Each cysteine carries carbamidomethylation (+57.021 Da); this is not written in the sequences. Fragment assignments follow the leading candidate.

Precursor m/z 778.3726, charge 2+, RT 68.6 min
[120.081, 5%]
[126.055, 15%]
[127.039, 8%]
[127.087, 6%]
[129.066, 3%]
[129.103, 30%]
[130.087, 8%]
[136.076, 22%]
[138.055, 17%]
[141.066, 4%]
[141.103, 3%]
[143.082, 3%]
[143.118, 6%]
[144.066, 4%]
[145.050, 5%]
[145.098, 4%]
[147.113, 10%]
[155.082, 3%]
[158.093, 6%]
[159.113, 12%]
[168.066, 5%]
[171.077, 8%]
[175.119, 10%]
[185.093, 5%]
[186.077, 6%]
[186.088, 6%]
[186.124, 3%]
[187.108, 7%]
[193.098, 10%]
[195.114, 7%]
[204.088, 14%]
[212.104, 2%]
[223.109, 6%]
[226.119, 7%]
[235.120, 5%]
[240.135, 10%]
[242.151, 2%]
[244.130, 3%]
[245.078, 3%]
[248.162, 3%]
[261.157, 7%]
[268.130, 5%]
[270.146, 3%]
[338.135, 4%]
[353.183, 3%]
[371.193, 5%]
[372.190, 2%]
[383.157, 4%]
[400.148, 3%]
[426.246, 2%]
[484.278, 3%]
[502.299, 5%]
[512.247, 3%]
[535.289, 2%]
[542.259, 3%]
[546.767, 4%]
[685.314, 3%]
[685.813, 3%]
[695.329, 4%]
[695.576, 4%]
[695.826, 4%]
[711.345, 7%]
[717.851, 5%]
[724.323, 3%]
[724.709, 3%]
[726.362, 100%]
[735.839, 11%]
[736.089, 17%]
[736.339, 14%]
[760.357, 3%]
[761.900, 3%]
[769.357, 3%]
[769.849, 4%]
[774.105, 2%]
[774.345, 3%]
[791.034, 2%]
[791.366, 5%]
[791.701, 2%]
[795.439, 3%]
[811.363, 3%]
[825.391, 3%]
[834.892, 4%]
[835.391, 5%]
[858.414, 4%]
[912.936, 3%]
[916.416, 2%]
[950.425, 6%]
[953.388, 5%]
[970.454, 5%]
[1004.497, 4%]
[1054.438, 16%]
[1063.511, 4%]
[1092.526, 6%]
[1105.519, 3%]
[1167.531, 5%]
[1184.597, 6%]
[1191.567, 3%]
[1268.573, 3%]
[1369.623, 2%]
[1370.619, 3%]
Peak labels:
- 147.11: y1+ +K
- 248.16: y2+ +T
- 724.32: y6+
- 953.39: y8+ +ND
- 1054.44: y9+ +T
- 1167.53: y10+ +I
- 1268.57: y11+ +T
- 1369.62: y12+ +T
- 685.31: y12++
- 187.11: b2+ +SV
- 129.10: y1-H2O+
- 130.09: y1-NH3+
- 270.15: b3-H2O+
- 371.19: b4-H2O+
- 484.28: b5-H2O+
- 159.11: a2+
- 769.36: p-H2O++
- 769.85: p-NH3++
- 685.81: y12++ isotope
- 1370.62: y12+ isotope
Peptide: SVTTITNDSEMETK [0.90]
Chemical formula: C62H106N16O28S
Precursor error: +14.3 ppm
Matched intensity: 20%
Bonds covered: 8 of 13
Measured neutral mass: 1554.731 Da
Residues whose order the peaks leave open: S1-V2, N7-D8, S9-E12

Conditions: The sample was sourced from Bombyx mori. The sample: extract: HILIC glycopeptide enrichment, trypsin in-solution digest. The peptides come from proteins digested with trypsin. MS instrument: Q Exactive HF | fragmentation: HCD.